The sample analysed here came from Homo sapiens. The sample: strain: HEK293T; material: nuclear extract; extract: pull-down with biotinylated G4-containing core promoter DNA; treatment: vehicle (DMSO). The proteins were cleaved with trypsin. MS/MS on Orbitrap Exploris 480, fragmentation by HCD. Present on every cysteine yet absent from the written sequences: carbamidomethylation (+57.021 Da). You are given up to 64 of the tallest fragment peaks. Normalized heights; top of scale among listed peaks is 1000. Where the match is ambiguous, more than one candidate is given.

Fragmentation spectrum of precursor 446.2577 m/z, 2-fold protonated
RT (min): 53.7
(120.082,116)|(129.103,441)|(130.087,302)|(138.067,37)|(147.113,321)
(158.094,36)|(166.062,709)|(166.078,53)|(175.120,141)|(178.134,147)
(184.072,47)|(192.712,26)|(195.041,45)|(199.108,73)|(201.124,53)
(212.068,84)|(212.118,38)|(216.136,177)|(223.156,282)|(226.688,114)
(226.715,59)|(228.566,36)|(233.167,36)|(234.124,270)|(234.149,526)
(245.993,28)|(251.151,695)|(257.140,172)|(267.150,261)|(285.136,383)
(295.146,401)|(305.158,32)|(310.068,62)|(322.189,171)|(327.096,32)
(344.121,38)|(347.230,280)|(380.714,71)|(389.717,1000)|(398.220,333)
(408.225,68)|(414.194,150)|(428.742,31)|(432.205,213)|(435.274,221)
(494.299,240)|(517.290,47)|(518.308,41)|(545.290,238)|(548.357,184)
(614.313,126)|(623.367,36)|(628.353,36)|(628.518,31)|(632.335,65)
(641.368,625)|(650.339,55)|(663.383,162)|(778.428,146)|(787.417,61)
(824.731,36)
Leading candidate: IHFFLSK
How sure: 0.99
Monoisotopic mass: 890.5014 Da; Precursor error: -0.6 ppm; Explained intensity: 62%; Protein match: Protein DEK (DEK, P35659); Protein positions: 94-100; Species: Homo sapiens; Precursor neutral mass: 890.501 Da
Fragment matches: 147.113 (y(1)) | 347.230 (y(3)) | 494.299 (y(4)) | 641.368 (y(5)) | 778.428 (y(6)) | 389.717 (y(6)++) | 251.151 (b(2)) | 398.220 (b(3)) | 545.290 (b(4)) | 129.103 (y(1)-H2O) | 130.087 (y(1)-NH3) | 216.136 (y(2)-H2O) | 380.714 (y(6)-H2O++) | 223.156 (a(2)) | 517.290 (a(4)) | 201.124 (LS internal) | 257.140 (HF-CO internal) | 267.150 (FF-CO internal) | 285.136 (HF internal) | 295.146 (FF internal) | 432.205 (HFF internal) | 120.082 (immonium F)